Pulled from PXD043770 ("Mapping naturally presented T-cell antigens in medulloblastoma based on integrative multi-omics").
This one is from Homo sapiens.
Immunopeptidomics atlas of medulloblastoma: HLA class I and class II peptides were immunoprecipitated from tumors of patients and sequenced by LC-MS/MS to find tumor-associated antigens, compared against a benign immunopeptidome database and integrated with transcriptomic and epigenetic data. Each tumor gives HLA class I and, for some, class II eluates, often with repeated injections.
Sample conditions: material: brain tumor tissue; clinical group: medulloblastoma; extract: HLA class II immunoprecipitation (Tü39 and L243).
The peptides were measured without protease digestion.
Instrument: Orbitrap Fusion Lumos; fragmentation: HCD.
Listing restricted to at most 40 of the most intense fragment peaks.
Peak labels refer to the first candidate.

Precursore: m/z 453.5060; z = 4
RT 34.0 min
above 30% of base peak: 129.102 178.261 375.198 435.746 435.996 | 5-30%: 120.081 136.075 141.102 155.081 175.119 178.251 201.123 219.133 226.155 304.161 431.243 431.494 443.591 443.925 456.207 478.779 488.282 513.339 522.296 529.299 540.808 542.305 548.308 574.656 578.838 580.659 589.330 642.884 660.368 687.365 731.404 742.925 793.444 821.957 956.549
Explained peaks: y3+ = 375.20; y17++++ = 435.75; y17++++ isotope = 436.00; y17+++ = 580.66; y7+ = 731.40; y4+ = 488.28; y5+ = 589.33; y6+ = 660.37; y16+++ = 548.31; y10++ = 522.30; y9++ = 478.78; a2+ = 141.10; y16++ = 821.96; y14++ = 742.93; y1+ = 175.12; internal PK = 226.16; internal LS = 201.12; y11++ = 578.84; internal PG = 155.08; y12++ = 642.88; b11++ = 540.81; y2+ = 304.16; internal PGTAE = 456.21; y15++ = 793.44; y15+++ = 529.30; y9+ = 956.55
Peptide call: APGTAEKLSPKAATLAER, secure
Formula: C78H135N23O26 | Calculated monoisotopic mass: 1809.9949 Da | Precursor error: +0.0 ppm | Bond coverage: 15 of 17 | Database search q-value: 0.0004 | Order taken from the database: A5-E6, P10-K11